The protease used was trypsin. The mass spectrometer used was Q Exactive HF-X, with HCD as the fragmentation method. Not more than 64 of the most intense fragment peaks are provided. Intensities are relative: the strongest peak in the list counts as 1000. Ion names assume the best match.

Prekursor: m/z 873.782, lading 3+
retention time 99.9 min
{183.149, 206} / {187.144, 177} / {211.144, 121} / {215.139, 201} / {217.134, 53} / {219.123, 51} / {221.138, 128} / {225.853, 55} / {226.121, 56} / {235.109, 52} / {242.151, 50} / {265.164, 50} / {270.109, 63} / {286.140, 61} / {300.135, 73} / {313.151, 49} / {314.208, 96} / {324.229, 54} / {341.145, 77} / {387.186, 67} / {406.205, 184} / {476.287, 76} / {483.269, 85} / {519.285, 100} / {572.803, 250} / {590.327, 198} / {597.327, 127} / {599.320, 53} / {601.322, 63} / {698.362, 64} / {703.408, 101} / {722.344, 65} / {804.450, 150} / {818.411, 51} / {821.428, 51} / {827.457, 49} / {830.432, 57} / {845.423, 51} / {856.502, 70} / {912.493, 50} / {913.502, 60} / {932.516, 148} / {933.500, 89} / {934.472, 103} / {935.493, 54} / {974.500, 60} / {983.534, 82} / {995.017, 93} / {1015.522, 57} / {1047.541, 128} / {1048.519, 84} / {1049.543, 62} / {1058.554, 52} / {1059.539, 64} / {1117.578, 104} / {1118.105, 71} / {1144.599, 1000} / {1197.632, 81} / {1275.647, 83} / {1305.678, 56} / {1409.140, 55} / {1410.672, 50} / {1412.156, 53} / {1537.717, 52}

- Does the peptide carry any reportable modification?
  No modifications to list.

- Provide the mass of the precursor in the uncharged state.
  2618.324 Da, i.e. (m/z − 1.00728) × 3.

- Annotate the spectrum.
  406.205  y4
519.285  y5 +I
590.327  y6 +A
703.408  y7 +L
804.450  y8 +T
932.516  y10 +GA
1047.541  y11 +D
1144.599  y12 +P
572.803  y12++
1275.647  y13 +M
1537.717  y15 +DF
215.139  b2 +TL
314.208  b3 +V
601.322  b6 +ADT
698.362  b7 +P
912.493  b9 +LT
983.534  b10 +A
1197.632  b12 +VD
845.423  y17-H2O++
187.144  a2
183.149  PL-CO internal
211.144  PL internal
242.151  AIG internal
270.109  PDG internal
286.140  VAD internal
341.145  PDGA internal
387.186  VADT internal
597.327  PLTAVD internal

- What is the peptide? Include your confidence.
  TLVADTPLTAVDFMPDGATLAIGSSR
Reliability: 0.99

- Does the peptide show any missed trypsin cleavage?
  There are none.

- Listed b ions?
  b2, b3, b6, b7, b9, b10 and b12.